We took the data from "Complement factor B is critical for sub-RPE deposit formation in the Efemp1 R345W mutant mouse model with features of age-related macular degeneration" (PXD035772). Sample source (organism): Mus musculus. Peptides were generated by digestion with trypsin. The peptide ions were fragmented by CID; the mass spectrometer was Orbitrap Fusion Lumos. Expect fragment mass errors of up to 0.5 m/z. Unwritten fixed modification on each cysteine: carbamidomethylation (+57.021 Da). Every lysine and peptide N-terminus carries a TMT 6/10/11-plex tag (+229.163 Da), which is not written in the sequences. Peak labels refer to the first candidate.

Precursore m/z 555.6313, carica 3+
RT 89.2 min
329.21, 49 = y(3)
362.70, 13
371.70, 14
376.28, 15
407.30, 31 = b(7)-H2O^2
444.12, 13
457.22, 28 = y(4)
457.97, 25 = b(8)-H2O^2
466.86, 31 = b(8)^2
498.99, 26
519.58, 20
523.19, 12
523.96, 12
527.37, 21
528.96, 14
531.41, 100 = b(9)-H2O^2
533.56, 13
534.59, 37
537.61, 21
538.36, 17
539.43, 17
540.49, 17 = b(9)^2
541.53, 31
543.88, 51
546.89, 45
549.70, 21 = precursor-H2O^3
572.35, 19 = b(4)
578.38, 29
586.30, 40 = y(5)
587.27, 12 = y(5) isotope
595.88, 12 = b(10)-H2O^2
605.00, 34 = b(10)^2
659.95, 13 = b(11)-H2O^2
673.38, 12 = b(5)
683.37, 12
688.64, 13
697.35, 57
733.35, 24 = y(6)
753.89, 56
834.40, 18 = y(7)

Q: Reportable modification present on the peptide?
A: No, none.

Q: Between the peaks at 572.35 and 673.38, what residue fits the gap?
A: The difference is 101.03, which corresponds to threonine (T), residue mass 101.05.

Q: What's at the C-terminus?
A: That is arginine (R).

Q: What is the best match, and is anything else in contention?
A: SGVVTSATFEQPGR
Confidence: high, 99%

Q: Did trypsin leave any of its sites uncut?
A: The peptide contains none.

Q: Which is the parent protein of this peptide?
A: CDP-diacylglycerol--glycerol-3-phosphate 3-phosphatidyltransferase, mitochondrial (Pgs1, Q8BHF7), residues 523 to 536.

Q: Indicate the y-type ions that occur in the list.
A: y3, y4, y5, y6 and y7.